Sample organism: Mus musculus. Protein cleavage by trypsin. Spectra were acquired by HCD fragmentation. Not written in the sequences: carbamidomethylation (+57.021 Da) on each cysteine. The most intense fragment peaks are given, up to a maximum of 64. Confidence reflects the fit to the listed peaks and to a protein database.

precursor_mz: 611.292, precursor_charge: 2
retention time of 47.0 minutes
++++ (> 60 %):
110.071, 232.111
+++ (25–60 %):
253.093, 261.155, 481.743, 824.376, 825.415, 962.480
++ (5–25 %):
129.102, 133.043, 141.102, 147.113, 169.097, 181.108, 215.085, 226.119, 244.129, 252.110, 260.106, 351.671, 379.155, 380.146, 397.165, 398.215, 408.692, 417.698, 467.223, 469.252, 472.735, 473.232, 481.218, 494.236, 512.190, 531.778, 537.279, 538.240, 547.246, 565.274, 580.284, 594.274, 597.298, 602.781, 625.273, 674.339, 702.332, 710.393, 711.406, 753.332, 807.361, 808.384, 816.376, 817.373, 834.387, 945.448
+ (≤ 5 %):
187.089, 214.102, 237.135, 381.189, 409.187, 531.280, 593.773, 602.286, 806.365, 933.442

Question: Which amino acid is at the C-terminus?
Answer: Lysine, i.e. K.

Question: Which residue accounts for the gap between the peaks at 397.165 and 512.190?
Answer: Gap: 115.025 | Match: aspartate (D) | Residue mass: 115.027

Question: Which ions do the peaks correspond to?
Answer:
110.071	immonium H
232.111	a2
481.743	y8(2+)
962.480	y8
261.155	y2
825.415	y7
824.376	b7
253.093	int HD
397.165	b3
512.190	b4
398.215	y3
602.781	precursor-NH3(2+)
129.102	y1-H2O
710.393	y6
469.252	y4
473.232	y8-NH3(2+)
753.332	b6
538.240	b9(2+)
244.129	y2-NH3
625.273	b5
260.106	b2
808.384	y7-NH3
379.155	b3-H2O
252.110	int HN
147.113	y1
472.735	y8-H2O(2+)
133.043	a1
494.236	int HDLQ
580.284	y5-NH3
481.218	b8(2+)
945.448	y8-NH3
531.778	y9(2+) M+1
602.286	precursor-H2O(2+)
381.189	y3-NH3
531.280	y9(2+)
237.135	int VH
806.365	b7-H2O

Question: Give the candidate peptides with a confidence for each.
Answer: CVHDLQAHNK
Confidence: very high, 99%

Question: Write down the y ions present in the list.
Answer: y1, y2, y3, y4, y6, y7, y8 and y9.

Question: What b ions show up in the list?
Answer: b2, b3, b4, b5, b6, b7, b8 and b9.

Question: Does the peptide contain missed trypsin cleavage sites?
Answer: None were missed.

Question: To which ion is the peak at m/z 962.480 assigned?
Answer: m/z 962.480: y8, the last 8 residues (HDLQAHNK), charge 1+.